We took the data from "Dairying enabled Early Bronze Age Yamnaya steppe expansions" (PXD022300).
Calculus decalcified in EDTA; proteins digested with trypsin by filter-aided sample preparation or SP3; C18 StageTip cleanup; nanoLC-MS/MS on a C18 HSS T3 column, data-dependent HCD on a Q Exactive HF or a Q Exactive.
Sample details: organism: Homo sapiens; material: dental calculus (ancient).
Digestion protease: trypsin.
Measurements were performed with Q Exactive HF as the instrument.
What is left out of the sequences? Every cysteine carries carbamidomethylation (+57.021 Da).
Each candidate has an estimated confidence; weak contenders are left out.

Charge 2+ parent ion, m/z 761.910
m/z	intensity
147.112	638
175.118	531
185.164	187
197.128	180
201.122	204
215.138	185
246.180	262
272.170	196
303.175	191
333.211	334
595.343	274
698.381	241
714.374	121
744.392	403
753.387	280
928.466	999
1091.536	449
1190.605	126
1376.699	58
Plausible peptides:
- LVTREDVDYVSVK (prob. 99%)
Modifications: none
Chemical formula: C67H111N17O23
Calculated monoisotopic mass: 1521.8039 Da
Cleavages seen: 6 of 12
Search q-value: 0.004
Measured neutral mass: 1521.805 Da
Order taken from the database: L1-D6, V7-D8
What each peak is:
147.112  y1
185.164  a2
201.122  int. VT
246.180  y2
333.211  y3
595.343  y5
714.374  b6
753.387  precursor-17^2
928.466  b8
1091.536  b9
1190.605  b10
1376.699  b12